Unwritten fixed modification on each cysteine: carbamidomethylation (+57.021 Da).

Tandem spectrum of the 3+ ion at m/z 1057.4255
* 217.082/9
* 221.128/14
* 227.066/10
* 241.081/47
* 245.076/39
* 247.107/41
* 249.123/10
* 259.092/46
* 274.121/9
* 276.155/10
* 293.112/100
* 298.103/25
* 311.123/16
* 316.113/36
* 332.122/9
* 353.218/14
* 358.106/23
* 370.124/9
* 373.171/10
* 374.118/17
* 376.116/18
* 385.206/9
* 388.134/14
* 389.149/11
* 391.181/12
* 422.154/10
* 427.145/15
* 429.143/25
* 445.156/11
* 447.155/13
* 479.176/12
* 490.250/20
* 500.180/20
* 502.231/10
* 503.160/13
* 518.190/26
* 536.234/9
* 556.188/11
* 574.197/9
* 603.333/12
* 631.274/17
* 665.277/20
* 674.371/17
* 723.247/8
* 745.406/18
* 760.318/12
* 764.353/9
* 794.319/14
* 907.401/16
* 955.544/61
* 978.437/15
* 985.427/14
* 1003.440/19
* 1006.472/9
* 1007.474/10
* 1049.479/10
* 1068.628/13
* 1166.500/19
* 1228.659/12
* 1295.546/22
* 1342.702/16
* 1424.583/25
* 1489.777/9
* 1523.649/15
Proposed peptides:
#1 EDMAALEKDYEEVGLDSFDEEEEGEEY 90%
Mods: none | Share of listed intensity explained: 62% | Protein match: Tubulin alpha chain (LOC127378933, A0A8C4IV72) | Organism: Dicentrarchus labrax | Neutral mass: 3169.255 Da
Explained peaks: 293.112 y2-H2O, 241.081 internal EE-H2O, 259.092 internal EE, 245.076 b2, 316.113 internal EEG, 518.190 b5, 1424.583 b12, 298.103 internal EEG-H2O, 429.143 b4-H2O, 358.106 b3-H2O, 1295.546 b11, 500.180 b5-H2O, 1166.500 b10, 1003.440 b9, 376.116 b3, 631.274 b6, 374.118 internal DEE, 311.123 y2, 1523.649 b13, 985.427 b9-H2O, 388.134 internal EEE, 503.160 internal DEEE, 447.155 b4, 479.176 y4-H2O, 760.318 b7, 445.156 internal EEEG, 389.149 internal DMAA, 373.171 internal EKD, 227.066 b2-H2O, 422.154 y3-H2O, 274.121 internal MAA, 217.082 a2, 536.234 internal EKDY, 385.206 internal AALE, 370.124 internal EEE-H2O

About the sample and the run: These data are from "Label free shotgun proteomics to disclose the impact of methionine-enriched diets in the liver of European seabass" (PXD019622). Species sampled: Dicentrarchus labrax. Sample details: material: liver; time: 85 days of feeding. Digestion enzyme: trypsin. For these measurements the instrument was Q Exactive.